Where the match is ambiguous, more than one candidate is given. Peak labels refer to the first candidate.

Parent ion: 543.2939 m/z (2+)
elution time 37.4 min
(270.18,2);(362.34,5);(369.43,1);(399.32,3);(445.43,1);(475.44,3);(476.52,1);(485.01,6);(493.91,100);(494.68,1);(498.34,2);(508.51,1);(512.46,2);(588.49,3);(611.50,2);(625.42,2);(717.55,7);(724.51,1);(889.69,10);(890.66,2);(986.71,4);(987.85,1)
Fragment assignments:
- 362.34: y3
- 475.44: y4
- 476.52: y4 iso1
- 485.01: y8-H2O++
- 493.91: y8++
- 498.34: b4
- 588.49: y5
- 611.50: b5
- 717.55: y6
- 724.51: b6
- 889.69: y7
- 890.66: y7 iso1
- 986.71: y8
- 987.85: y8 iso1
Top candidate: VPD[+57.0215]EILSQK (0.85); alternatively none of these (0.15)
Elemental formula: C47H80N12O17
Mass error: -2.9 ppm
Bonds covered: 6 of 8
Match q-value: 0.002
Source protein: Period circadian protein (per, P07663)
Position in protein: 379-387
Taxon: Drosophila melanogaster

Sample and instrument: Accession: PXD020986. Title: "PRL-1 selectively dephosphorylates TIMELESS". The sample was prepared from Drosophila melanogaster. Experimental condition: strain: S2; material: cells, immunoprecipitated gel band. Protein cleavage by trypsin. Spectra were acquired by CID fragmentation; the instrument was LTQ Orbitrap Elite. The fragment scans are low resolution (about ±0.5 m/z).